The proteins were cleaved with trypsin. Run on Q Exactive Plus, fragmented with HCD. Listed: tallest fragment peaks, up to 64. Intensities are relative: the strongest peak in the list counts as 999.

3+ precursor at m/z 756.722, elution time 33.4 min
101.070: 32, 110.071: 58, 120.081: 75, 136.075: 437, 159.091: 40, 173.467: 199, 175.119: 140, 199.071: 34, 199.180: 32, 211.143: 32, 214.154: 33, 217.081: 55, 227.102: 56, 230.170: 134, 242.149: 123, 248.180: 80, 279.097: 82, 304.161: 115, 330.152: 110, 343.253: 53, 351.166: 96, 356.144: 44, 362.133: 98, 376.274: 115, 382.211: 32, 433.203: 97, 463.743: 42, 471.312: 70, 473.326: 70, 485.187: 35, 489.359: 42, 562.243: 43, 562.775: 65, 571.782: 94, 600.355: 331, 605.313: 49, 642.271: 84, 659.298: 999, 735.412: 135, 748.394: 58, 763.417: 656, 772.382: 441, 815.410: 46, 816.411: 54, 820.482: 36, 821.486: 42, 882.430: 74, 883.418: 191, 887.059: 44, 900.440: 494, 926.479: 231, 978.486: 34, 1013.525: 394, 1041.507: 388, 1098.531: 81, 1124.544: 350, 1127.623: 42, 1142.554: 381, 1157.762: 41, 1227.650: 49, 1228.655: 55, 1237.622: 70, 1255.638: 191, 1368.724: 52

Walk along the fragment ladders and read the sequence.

Precursor (3+) at m/z 756.722: neutral mass 2267.144 Da.

For the y series, read from the C-terminus and start from water plus a proton (19.018):
y1 175.119: +156.101 = R
y2 304.161: +129.042 = E
y3 433.203: +129.042 = E
y4 562.243: +129.040 = E
y5 659.298: +97.055 = P
y6 772.382: +113.084 = L/I
y7 900.440: +128.058 = Q
y8 1013.525: +113.085 = L/I
y10 1227.650: +214.125 = a mass that would fit L/I + T
Step from the last y ion to MH+: 1040.50 = a gap that this step does not resolve

b ladder as read from the N-terminus, with a proton (1.007) as the base:
b1 343.253: +342.246 = L/I with the terminal +229.16
b2 471.312: +128.059 = Q
b3 600.355: +129.043 = E
b4 763.417: +163.062 = Y
b5 926.479: +163.062 = Y
b6 1041.507: +115.028 = D
b7 1142.554: +101.047 = T
b8 1255.638: +113.084 = L/I
b9 1368.724: +113.086 = L/I

The match is (tmt)-LQEYYDTLLQLPEEER (calculated mass 2267.152 Da). Caveat: nothing in these steps tells L from I.

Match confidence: confident
Ion assignments:
* 175.12 = y1
* 304.16 = y2
* 433.20 = y3
* 562.24 = y4
* 659.30 = y5
* 330.15 = y5²⁺
* 772.38 = y6
* 900.44 = y7
* 1013.53 = y8
* 1227.65 = y10
* 343.25 = b1
* 471.31 = b2
* 600.36 = b3
* 763.42 = b4
* 926.48 = b5
* 1041.51 = b6
* 1142.55 = b7
* 1255.64 = b8
* 1368.72 = b9
* 642.27 = y5-NH3
* 882.43 = y7-H2O
* 883.42 = y7-NH3
* 1124.54 = b7-H2O
* 1237.62 = b8-H2O
* 199.07 = int DT-H2O
* 211.14 = int LP
* 214.15 = int LQ-CO
* 217.08 = int DT
* 227.10 = int PE
* 242.15 = int LQ
* 279.10 = int YD
* 356.14 = int PEE
* 485.19 = int PEEE
* 101.07 = Imm-Q
* 136.08 = Imm-Y
* 230.17 = intact tag
* 1228.66 = y10 M+1